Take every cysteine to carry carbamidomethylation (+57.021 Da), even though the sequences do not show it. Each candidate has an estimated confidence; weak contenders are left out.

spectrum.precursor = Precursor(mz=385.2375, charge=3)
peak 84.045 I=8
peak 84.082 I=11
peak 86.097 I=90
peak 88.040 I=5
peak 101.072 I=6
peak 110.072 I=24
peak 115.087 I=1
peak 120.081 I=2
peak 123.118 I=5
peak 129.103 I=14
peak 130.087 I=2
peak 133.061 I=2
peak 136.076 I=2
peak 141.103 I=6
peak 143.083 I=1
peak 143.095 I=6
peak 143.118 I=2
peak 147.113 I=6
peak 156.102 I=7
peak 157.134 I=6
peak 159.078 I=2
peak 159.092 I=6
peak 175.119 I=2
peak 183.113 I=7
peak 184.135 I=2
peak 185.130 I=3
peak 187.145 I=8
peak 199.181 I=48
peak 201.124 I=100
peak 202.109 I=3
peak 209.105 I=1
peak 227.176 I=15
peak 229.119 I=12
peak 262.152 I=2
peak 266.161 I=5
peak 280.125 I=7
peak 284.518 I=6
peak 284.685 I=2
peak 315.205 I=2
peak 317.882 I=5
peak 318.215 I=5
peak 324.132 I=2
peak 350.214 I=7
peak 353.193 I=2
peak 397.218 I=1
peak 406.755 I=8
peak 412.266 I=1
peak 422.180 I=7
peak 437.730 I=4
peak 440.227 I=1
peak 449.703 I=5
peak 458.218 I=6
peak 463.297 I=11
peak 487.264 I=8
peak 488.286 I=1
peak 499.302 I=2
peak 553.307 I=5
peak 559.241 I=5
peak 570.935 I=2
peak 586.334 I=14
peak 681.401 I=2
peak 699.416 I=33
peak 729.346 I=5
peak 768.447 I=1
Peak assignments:
- 147.11: y1 +K
- 412.27: y3 +HK
- 499.30: y4 +S
- 586.33: y5 +S
- 699.42: y6 +L
- 350.21: y6 2+
- 406.76: y7 2+ +I
- 463.30: y8 2+ +L
- 229.12: b2 +DI
- 129.10: y1-H2O
- 130.09: y1-NH3
- 681.40: y6-H2O
- 88.04: a1
- 201.12: a2
- 199.18: int(IL-CO)
- 227.18: int(IL)
- 266.16: int(HK)
- 353.19: int(SHK)
- 440.23: int(SSHK)
- 84.08: imm K-NH3
- 86.10: imm L/I
- 110.07: imm H
Putative peptide: DILILSSHKK (99%)
Modified residues: none | Molecular formula: C52H92N14O15 | Precursor error: +3.5 ppm | Backbone bonds with an ion: 7 of 9 | Source protein: Zinc finger protein 638 (ZNF638, Q14966) | Position in protein: 934-943 | Measured neutral mass: 1152.691 Da

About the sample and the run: Sampled organism(s): Homo sapiens. Recorded for this sample: treatment: SP1 motif DNA; method: label-free; reduction/alkylation: DTT and iodoacetamide. Digestion: trypsin. Fragmentation was carried out by HCD.